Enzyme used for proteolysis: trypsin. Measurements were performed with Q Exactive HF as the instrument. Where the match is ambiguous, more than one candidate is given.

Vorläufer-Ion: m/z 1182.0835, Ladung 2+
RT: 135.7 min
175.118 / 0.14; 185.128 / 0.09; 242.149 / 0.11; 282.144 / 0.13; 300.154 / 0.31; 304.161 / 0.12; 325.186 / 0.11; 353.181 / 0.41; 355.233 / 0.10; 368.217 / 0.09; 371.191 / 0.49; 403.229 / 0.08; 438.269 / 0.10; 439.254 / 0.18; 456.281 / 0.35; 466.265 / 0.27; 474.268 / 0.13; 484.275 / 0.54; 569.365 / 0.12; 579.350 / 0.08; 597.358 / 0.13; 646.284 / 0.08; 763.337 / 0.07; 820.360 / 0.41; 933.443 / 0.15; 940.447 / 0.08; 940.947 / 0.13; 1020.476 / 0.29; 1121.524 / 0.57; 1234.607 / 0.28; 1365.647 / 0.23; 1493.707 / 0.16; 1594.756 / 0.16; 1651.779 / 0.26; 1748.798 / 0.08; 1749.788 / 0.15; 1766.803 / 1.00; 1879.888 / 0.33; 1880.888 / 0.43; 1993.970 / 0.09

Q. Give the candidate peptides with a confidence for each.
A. EGLALIN(+0.98)GTQMITSLGC(+57.02)EAVER (prob. 99%)

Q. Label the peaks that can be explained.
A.
- y1, 175.118
- internal-LA, 185.128
- internal-GLA, 242.149
- b3-H2O, 282.144
- b3, 300.154
- y2, 304.161
- b4-H2O, 353.181
- internal-GLAL, 355.233
- b4, 371.191
- y3, 403.229
- a5, 456.281
- b5-H2O, 466.265
- y4, 474.268
- b5, 484.275
- a6, 569.365
- b6-H2O, 579.350
- b6, 597.358
- y6, 763.337
- y7, 820.360
- y8, 933.443
- y17++, 940.447
- y17++ isotope, 940.947
- y9, 1020.476
- y10, 1121.524
- y11, 1234.607
- y12, 1365.647
- y13, 1493.707
- y14, 1594.756
- y15, 1651.779
- y16-H2O, 1748.798
- y16-NH3, 1749.788
- y16, 1766.803
- y17, 1879.888
- y17 isotope, 1880.888

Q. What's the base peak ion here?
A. The peak at m/z 1766.803 belongs to y16, i.e. the last 16 residues (NGTQMITSLGCEAVER), charge 1+.

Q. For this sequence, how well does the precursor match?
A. Since the calculated m/z is 1182.0827, the error works out to +0.7 ppm.

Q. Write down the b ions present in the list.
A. b3, b4, b5 and b6.

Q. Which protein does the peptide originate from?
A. Histidine ammonia-lyase (HAL, P42357), residues 301 to 322.